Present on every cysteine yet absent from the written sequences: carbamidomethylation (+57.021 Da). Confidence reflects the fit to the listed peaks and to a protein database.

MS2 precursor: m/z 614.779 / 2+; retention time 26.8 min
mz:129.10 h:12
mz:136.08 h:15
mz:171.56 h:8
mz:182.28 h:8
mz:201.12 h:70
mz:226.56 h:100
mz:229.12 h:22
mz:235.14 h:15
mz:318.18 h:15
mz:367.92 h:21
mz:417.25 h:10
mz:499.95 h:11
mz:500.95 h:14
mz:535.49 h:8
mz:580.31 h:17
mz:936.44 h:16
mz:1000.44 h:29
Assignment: VEGDTM(ox)YVNGK
Estimated confidence: 90%
Elemental formula: C51H81N13O20S | Calculated monoisotopic mass: 1227.5442 Da | From protein: Glyceraldehyde-3-phosphate dehydrogenase (gap, A0A7V4KCU3) | Location: 59-69
Identified fragments:
mz:129.10 h:12 id:y1-H2O
mz:136.08 h:15 id:Imm-Y
mz:171.56 h:8 id:unknown
mz:182.28 h:8 id:unknown
mz:201.12 h:70 id:a2
mz:226.56 h:100 id:unknown
mz:229.12 h:22 id:b2
mz:235.14 h:15 id:unknown
mz:318.18 h:15 id:y3
mz:367.92 h:21 id:unknown
mz:417.25 h:10 id:y4
mz:499.95 h:11 id:unknown
mz:500.95 h:14 id:unknown
mz:535.49 h:8 id:unknown
mz:580.31 h:17 id:y5
mz:936.44 h:16 id:y9-CH4SO
mz:1000.44 h:29 id:y9

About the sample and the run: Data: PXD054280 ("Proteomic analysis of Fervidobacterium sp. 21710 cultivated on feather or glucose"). Recorded for this sample: organism: Fervidobacterium sp; strain: DSM 21710; genome: CP126500. The proteins were cleaved with trypsin. Mass spectrometer used: Orbitrap Exploris 480.